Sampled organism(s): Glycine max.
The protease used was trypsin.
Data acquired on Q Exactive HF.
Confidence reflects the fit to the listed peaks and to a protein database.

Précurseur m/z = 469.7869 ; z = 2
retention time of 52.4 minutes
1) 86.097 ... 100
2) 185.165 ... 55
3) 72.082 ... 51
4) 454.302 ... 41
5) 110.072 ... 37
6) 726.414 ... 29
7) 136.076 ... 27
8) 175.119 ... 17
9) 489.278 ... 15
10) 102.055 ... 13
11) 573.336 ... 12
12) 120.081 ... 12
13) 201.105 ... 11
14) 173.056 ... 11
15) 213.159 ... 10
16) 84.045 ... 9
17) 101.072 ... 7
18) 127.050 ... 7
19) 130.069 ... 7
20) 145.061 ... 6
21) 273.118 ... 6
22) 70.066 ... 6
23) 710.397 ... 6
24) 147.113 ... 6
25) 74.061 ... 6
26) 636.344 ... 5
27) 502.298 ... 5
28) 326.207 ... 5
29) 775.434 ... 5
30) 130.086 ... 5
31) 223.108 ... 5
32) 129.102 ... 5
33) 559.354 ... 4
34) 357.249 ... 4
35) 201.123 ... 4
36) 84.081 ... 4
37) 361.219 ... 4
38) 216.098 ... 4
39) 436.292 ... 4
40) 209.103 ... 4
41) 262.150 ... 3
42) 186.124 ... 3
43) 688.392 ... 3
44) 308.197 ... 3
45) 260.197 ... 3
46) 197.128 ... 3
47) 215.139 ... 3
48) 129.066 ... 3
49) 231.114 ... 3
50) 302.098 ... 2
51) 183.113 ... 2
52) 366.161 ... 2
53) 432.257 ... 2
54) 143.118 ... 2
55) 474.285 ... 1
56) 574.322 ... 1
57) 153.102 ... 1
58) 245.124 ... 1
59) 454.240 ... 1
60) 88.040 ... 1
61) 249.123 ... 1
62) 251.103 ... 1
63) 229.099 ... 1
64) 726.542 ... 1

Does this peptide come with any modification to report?
No modifications to list.

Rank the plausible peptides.
VISGQPPLK
Chance of being right: 0.99

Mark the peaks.
Imm-P 70.066; Imm-V 72.082; Imm-Q-NH3 84.045; Imm-K-NH3 84.081; Imm-L/I 86.097; Imm-Q 101.072; int. SG-H2O 127.050; y1-H2O 129.102; y1-NH3 130.086; int. SG 145.061; y1 147.113; int. IS-H2O 183.113; a2 185.165; int. IS 201.123; b2 213.159; y2 260.197; int. SGQ 273.118; int. PPL 308.197; y3 357.249; y4-H2O 436.292; y4 454.302; y7 726.414; b8-NH3 775.434
Probable second peptide in the scan: GDEFGAVSR (2+), giving b2 173.056; y1 175.119; y2 262.150; b3 302.098; y3 361.219; y4 432.257; y5 489.278; y6 636.344